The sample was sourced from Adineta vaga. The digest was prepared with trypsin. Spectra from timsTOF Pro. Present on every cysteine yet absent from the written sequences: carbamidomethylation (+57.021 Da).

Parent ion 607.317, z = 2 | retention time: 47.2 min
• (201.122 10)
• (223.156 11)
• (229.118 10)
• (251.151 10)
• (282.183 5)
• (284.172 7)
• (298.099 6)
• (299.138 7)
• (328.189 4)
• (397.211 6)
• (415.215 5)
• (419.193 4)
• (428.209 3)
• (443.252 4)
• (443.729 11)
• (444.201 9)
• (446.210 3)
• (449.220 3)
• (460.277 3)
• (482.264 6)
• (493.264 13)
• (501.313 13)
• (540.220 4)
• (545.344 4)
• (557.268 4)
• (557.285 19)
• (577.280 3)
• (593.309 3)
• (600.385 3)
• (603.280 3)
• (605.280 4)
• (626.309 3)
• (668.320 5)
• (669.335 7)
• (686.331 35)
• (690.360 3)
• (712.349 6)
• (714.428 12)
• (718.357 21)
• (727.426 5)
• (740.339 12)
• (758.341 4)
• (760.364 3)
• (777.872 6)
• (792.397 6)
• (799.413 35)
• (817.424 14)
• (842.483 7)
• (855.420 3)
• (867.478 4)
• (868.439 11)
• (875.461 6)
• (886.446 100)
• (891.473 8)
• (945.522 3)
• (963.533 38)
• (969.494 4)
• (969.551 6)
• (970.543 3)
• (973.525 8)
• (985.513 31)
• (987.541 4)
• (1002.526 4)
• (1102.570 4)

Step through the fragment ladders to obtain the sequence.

A precursor at m/z 607.317 with charge 2+ means a neutral mass of 1212.619 Da.

Series: y; read from: C-terminus; start: water plus a proton (19.018):
y2 284.172: +265.154 = possibly H + K
y3 444.201: +160.029 = C(+57.02)
y4 557.285: +113.084 = L/I
y5 686.331: +129.046 = E
y6 799.413: +113.082 = L/I
y7 886.446: +87.033 = S
y8 985.513: +99.067 = V
From the final y ion to the full peptide (MH+): 228.11 = possibly D + L/I, or E + V

The b ions, taken from the N-terminus, build up from a proton (1.007):
b2 229.118: +228.111 = possibly D + L/I, or E + V, or M + P
b3 328.189: +99.071 = V
b4 415.215: +87.026 = S

Reading, N- to C-terminus: <gap 228.111>VSLELC<gap 265.154> (unresolved stretches are given as masses). Mass does not tell L from I, so L stands for either.

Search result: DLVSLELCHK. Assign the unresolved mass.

- DL: calculated 228.111, observed 228.111
- HK: calculated 265.154, observed 265.154
Calculated mass 1212.617 Da; observed 1212.619 Da.

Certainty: 0.99
Assignments: 284.172 -> y2+, 444.201 -> y3+, 557.285 -> y4+, 686.331 -> y5+, 799.413 -> y6+, 886.446 -> y7+, 443.729 -> y7++, 985.513 -> y8+, 493.264 -> y8++, 229.118 -> b2+, 328.189 -> b3+, 415.215 -> b4+, 668.320 -> y5-H2O+, 868.439 -> y7-H2O+, 397.211 -> b4-H2O+, 201.122 -> a2+, 298.099 -> int CH, 443.252 -> int SLEL, 540.220 -> int ELCH